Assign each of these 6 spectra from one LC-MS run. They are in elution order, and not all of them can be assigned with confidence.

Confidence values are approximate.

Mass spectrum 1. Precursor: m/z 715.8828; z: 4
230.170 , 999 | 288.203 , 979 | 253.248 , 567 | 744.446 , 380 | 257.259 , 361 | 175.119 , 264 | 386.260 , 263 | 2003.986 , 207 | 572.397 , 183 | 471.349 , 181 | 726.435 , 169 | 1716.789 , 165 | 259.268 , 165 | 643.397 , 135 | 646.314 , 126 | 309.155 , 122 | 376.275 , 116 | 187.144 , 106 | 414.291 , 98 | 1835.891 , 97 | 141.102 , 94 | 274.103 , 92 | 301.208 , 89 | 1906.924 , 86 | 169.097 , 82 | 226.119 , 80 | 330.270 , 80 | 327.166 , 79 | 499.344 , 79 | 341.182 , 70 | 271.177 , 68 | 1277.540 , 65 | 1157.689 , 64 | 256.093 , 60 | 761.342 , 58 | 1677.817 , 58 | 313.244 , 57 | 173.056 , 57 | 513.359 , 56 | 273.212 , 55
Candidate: GDTIK(tmt)LPAGTIAYLANRDDNEDLR 90%
Explained intensity: 57%; Cleavages seen: 11 of 23
Assignments: {"175.119": "y1", "288.203": "y2", "646.314": "y5", "761.342": "y6", "1677.817": "y14", "1835.891": "y16", "1906.924": "y17", "2003.986": "y18", "173.056": "b2", "274.103": "b3", "744.446": "b5", "271.177": "y2-NH3", "256.093": "b3-H2O", "726.435": "b5-H2O", "226.119": "int. PAG", "327.166": "int. PAGT", "572.397": "int. TIK(tmt)", "230.170": "cleaved tag"}

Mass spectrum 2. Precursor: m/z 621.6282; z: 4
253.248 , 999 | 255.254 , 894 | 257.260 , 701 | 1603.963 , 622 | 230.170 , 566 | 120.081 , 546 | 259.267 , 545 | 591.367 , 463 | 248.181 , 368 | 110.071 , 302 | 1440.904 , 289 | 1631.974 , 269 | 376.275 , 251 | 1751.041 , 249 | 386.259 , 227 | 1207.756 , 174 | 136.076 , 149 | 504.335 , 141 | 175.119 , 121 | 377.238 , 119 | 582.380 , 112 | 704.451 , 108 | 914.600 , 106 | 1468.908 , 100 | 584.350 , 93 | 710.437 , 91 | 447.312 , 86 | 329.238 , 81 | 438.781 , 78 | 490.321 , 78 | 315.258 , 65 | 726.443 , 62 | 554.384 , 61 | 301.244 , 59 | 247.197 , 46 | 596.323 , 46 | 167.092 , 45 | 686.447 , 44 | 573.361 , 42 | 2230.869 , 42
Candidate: (tmt)-VK(tmt)LDRPGPFYFISGAK(tmt) isolated at M+1 99%
Explained intensity: 44%; Cleavages seen: 9 of 15; Taxon: Pisum sativum
Assignments: {"376.275": "y1", "447.312": "y2", "504.335": "y3", "591.367": "y4", "704.451": "y5", "329.238": "b1", "914.600": "b4", "1468.908": "b9", "1631.974": "b10", "573.361": "y4-H2O", "1207.756": "b7-NH3", "726.443": "b9-NH3++", "301.244": "a1", "1440.904": "a9", "1603.963": "a10", "120.081": "imm(F)", "136.076": "imm(Y)", "230.170": "cleaved tag"}

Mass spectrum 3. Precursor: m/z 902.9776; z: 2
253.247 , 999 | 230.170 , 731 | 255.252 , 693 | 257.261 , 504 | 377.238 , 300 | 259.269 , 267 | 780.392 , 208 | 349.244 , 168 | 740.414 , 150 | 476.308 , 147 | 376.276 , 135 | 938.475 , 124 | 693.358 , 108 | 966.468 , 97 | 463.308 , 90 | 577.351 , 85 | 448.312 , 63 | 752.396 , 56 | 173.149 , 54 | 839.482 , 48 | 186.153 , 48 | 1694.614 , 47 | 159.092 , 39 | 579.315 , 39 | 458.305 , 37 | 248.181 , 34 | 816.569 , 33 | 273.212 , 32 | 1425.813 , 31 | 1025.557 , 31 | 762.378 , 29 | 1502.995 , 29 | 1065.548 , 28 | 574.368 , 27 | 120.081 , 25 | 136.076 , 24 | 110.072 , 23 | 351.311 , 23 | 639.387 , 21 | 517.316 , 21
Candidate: [+229.1629]-FVCNSWVYNSK[+229.1629] 90%
Assignments: {"376.276": "y1", "463.308": "y2", "577.351": "y3", "740.414": "y4", "839.482": "y5", "1025.557": "y6", "377.238": "b1", "476.308": "b2", "579.315": "b3", "693.358": "b4", "780.392": "b5", "966.468": "b6", "1065.548": "b7", "762.378": "b5-H2O", "349.244": "a1", "448.312": "a2", "752.396": "a5", "938.475": "a6", "120.081": "imm(F)", "136.076": "imm(Y)", "159.092": "imm(W)", "230.170": "cleaved tag"}

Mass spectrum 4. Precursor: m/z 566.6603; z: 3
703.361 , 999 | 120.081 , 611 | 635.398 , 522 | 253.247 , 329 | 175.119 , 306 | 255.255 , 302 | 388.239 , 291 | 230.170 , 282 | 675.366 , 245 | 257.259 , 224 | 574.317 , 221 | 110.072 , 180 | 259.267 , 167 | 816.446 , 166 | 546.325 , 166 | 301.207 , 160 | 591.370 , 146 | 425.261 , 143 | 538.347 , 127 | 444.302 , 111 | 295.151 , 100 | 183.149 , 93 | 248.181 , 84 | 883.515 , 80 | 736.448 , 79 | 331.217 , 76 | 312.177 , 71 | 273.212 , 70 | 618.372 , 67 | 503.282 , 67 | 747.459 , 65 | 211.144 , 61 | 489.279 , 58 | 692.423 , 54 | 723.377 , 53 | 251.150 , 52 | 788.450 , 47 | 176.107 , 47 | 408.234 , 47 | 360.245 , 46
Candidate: (tmt)-TLFVGNLSFSVQR isolated at M+1 99%
Explained intensity: 28%; Cleavages seen: 7 of 12
Assignments: {"175.119": "y1", "489.279": "y4", "723.377": "y6", "331.217": "b1", "444.302": "b2", "591.370": "b3", "747.459": "b5", "675.366": "y12-NH3++", "120.081": "imm(F)", "230.170": "cleaved tag"}

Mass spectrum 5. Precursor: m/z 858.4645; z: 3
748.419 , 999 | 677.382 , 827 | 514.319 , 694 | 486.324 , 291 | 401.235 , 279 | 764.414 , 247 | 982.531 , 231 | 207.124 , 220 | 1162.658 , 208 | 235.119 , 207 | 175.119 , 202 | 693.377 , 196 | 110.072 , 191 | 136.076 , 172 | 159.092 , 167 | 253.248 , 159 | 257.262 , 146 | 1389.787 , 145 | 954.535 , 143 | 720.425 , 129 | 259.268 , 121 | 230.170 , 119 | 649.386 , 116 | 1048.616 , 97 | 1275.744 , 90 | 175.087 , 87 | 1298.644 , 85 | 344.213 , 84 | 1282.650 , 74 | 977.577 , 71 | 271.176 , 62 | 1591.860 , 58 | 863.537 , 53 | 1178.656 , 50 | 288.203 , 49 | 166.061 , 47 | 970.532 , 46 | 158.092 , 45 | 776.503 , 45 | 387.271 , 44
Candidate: not identified

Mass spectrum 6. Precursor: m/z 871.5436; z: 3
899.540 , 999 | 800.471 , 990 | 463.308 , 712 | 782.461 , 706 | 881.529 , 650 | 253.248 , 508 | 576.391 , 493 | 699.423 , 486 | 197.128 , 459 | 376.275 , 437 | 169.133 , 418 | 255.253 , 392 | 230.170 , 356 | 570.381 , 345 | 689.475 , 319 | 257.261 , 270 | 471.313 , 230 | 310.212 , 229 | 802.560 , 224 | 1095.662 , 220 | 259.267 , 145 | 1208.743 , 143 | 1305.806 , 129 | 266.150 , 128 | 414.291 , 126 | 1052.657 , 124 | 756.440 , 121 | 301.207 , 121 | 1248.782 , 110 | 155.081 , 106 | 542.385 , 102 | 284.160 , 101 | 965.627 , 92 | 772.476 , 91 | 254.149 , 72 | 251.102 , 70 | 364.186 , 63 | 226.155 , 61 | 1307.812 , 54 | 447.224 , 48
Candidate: (tmt)-ALGVETVPVLVGPVSYLLLSK(tmt) 99%
Explained intensity: 87%; Cleavages seen: 18 of 20
Assignments: {"376.275": "y1", "463.308": "y2", "576.391": "y3", "689.475": "y4", "802.560": "y5", "965.627": "y6", "1052.657": "y7", "1248.782": "y9", "1305.806": "y10", "301.207": "b1", "414.291": "b2", "471.313": "b3", "570.381": "b4", "699.423": "b5", "800.471": "b6", "899.540": "b7", "1095.662": "b9", "1208.743": "b10", "1307.812": "b11", "782.461": "b6-H2O", "881.529": "b7-H2O", "542.385": "a4", "772.476": "a6", "155.081": "int. GP", "169.133": "int. VP-CO", "197.128": "int. VP", "251.102": "int. SY", "254.149": "int. VGP", "266.150": "int. PVS-H2O", "284.160": "int. PVS", "310.212": "int. PVL", "364.186": "int. SYL", "447.224": "int. PVSY", "230.170": "cleaved tag"}

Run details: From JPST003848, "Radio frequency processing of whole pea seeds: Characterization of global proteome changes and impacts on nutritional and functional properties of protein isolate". Sample from Lathyrus oleraceus subsp. oleraceus. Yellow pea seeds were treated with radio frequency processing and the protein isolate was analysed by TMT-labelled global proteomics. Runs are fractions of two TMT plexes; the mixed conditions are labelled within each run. Recorded for this sample: material: seed protein isolate. Cleavage enzyme: trypsin. Which instrument? Q Exactive.